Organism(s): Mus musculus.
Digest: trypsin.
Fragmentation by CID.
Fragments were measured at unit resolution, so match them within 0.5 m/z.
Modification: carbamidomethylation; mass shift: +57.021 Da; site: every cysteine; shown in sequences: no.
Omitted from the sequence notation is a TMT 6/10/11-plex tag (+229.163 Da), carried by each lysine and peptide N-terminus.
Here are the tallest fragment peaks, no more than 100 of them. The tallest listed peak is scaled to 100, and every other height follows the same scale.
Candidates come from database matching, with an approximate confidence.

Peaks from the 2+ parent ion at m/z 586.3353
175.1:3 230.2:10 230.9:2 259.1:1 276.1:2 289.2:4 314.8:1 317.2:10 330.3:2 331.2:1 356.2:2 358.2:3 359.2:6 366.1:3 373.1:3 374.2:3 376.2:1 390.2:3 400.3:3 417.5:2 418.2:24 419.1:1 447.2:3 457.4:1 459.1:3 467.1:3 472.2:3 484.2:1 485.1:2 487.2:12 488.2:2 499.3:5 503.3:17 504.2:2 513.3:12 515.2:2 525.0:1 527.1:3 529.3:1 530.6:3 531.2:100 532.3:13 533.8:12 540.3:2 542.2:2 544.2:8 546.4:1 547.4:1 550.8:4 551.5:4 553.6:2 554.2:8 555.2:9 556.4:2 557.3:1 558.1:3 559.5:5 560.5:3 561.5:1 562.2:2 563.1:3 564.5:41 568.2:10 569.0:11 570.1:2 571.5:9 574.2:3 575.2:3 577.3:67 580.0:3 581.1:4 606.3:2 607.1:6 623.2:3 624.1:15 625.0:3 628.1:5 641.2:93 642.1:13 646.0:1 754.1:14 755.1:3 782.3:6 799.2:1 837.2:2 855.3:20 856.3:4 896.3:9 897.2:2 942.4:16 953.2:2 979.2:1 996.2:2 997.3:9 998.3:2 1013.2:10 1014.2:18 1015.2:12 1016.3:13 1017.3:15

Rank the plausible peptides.
STLPPGNTR (confidence 99%)

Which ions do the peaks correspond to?
175.1 = y1, 289.2 = a1, 317.2 = b1, 418.2 = b2, 419.1 = b2 13C, 503.3 = a3, 513.3 = b3-H2O, 527.1 = y5-NH3, 531.2 = b3, 532.3 = b3 13C, 544.2 = y5, 577.3 = prec-H2O^2, 623.2 = y6-H2O, 624.1 = y6-NH3, 625.0 = y6-NH3 13C, 628.1 = b4, 641.2 = y6, 642.1 = y6 13C, 754.1 = y7, 755.1 = y7 13C, 782.3 = b6, 855.3 = y8, 856.3 = y8 13C, 896.3 = b7, 897.2 = b7 13C, 997.3 = b8, 998.3 = b8 13C

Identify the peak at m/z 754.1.
Peak m/z 754.1 -> y7: the last 7 residues (LPPGNTR), charge 1+.

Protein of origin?
Negative regulator of P-body association (Nbdy, A0A0N4SUI7), residues 11 to 19.

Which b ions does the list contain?
b1, b2, b3, b4, b6, b7 and b8.